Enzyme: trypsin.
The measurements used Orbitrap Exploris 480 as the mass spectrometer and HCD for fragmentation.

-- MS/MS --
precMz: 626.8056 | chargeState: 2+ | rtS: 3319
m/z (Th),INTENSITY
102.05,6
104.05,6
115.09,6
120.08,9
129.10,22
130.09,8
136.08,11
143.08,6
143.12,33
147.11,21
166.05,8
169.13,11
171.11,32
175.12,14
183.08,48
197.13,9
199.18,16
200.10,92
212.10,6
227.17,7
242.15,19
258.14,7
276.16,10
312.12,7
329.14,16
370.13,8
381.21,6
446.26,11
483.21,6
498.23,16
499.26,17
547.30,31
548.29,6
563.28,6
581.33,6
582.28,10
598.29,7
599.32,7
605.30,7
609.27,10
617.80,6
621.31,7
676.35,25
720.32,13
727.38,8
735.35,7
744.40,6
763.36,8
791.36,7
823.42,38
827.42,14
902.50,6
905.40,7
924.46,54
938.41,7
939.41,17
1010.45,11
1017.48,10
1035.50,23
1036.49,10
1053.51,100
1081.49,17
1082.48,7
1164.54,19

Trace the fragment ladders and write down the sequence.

Neutral precursor mass: 1251.597 Da, from m/z 626.8056 at charge 2+.

For the y series, read from the C-terminus and start from water plus a proton (19.018):
y1 147.11: +128.09 = K
y2 276.16: +129.05 = E
y4 446.26: +170.10 = perhaps A + V, or G + L/I (order unknown)
y5 547.30: +101.04 = T
y6 676.35: +129.05 = E
y7 823.42: +147.07 = F
y8 924.46: +101.04 = T
y9 1053.51: +129.05 = E
The whole peptide (MH+) lies 199.09 above the last y ion, matching perhaps A + Q (order unknown)

The b series is read from the N-terminus and starts from a proton (1.007):
b2 200.10: +199.09 = perhaps A + Q (order unknown)
b3 329.14: +129.04 = E

Result: [199.09 Da]ETFET[170.10 Da]EK, incomplete where a mass is shown.

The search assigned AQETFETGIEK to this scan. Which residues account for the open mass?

The gap of 199.09 is AQ, calculated 199.096.
The gap of 170.10 is GI, calculated 170.106.
The peptide's calculated mass is 1251.598 Da.

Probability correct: 99%
Peak annotations:
102.05: Imm-E
120.08: Imm-F
129.10: y1-H2O+
130.09: y1-NH3+
143.12: int(GI-CO)
147.11: y1+
171.11: int(GI)
183.08: b2-NH3+
200.10: b2+
258.14: y2-H2O+
276.16: y2+
312.12: b3-NH3+
329.14: b3+
446.26: y4+
547.30: y5+
582.28: y10-H2O++
617.80: precursor-H2O++
676.35: y6+
823.42: y7+
924.46: y8+
1035.50: y9-H2O+
1036.49: y9-NH3+
1053.51: y9+
1164.54: y10-NH3+